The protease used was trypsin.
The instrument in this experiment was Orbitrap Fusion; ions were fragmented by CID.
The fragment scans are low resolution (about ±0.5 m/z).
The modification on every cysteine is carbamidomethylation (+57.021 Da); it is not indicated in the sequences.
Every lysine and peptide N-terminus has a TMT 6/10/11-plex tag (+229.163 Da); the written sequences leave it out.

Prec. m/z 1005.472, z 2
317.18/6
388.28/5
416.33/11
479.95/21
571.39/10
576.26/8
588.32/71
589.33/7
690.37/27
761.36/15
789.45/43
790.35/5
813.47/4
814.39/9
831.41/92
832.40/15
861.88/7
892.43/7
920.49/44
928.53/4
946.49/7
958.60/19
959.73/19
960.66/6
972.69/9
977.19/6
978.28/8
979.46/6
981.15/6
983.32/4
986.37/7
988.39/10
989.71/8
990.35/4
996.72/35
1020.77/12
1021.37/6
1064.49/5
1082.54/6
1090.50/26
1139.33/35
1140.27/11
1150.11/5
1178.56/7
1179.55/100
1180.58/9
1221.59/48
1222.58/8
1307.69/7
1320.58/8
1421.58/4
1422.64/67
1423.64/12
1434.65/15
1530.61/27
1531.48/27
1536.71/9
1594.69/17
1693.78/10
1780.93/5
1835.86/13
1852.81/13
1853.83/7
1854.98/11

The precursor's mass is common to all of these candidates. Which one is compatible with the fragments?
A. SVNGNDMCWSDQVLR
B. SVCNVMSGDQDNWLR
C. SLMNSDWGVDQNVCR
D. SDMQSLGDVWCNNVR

Option B.

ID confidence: 99%
Fragment assignments:
- 1179.55: b9
- 831.41: y6
- 588.32: y4
- 1422.64: b11
- 1221.59: y10
- 920.49: b6
- 789.45: b5
- 996.72: parent-H2O++
- 690.37: b4
- 1090.50: y9
- 1594.69: y13
- 761.36: a5
- 832.40: y6 M+1
- 1434.65: y12
- 1835.86: b14
- 1423.64: b11 M+1
- 416.33: b2
- 571.39: y4-NH3
- 1693.78: y14
- 1536.71: b12
- 814.39: y6-NH3
- 1180.58: b9 M+1
- 576.26: b3
- 1222.58: y10 M+1
- 1320.58: y11
- 1307.69: b10
- 589.33: y4 M+1
- 986.37: y8-NH3
- 892.43: a6
- 946.49: y7
- 317.18: b1
- 1064.49: b8
- 790.35: b5 M+1
- 388.28: a2
- 928.53: y7-H2O
- 813.47: y6-H2O
- 990.35: b7-NH3